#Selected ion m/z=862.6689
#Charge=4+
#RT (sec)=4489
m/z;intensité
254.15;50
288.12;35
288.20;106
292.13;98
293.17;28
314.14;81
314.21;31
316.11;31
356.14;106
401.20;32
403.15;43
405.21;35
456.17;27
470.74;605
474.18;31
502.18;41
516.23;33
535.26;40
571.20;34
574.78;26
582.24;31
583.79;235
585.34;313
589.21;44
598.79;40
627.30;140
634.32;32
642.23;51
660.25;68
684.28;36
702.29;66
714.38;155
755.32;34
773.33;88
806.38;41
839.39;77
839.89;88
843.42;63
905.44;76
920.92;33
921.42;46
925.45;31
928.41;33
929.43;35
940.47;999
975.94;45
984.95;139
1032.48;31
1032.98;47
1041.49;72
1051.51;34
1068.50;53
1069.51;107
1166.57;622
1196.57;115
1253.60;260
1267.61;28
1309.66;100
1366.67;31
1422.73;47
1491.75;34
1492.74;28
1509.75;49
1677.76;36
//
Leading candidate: ISAEDADAPSSPNSHVVYQLLSPEPEEPAELR (secure, 99%)
Modifications: none
Elemental formula: C149H231N39O55
Calculated monoisotopic mass: 3446.6478 Da
Matched intensity: 83%
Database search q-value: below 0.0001
Species: Bos taurus
Measured neutral mass: 3446.646 Da
Order taken from the database: I1-E4, A6-D7, P9-V17, P28-E30, L31-R32
Ion assignments: y8 at 940.47, y10 at 1166.57, y8++ at 470.74, y5 at 585.34, y11 at 1253.60, y10++ at 583.79, y6 at 714.38, y11++ at 627.30, b19++ at 984.95, y9 at 1069.51, y2 at 288.20, internal EPE at 356.14, internal YQ at 292.13, b8 at 773.33, b17++ M+1 at 839.89, internal SPE at 314.14, b17++ at 839.39, b20++ at 1041.49, b7 at 702.29, y7 at 843.42, b3-H2O at 254.15, b20-NH3++ at 1032.98, b18++ M+1 at 921.42, b19-H2O++ at 975.94, internal SAED at 403.15, y9++ at 535.26, b17 at 1677.76, b7-H2O at 684.28, internal SAE at 288.12, internal YQL at 405.21, b8-H2O at 755.32, y9-H2O at 1051.51, b5 at 516.23, b18++ at 920.92, b4 at 401.20, b20-H2O++ at 1032.48, y12 at 1366.67, internal LLS at 314.21, internal PEPEE at 582.24, internal AED at 316.11, y5++ at 293.17, y10-H2O++ at 574.78

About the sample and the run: Organism(s): Bos taurus. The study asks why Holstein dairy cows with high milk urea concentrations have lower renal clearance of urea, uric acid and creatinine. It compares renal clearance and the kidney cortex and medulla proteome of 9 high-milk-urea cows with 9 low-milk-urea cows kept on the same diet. Experimental condition: strain: German Holstein; material: kidney cortex and medulla; medium: total mixed ration, 15% crude protein. The peptides result from digestion with trypsin. Measurements were performed with Q Exactive HF as the instrument.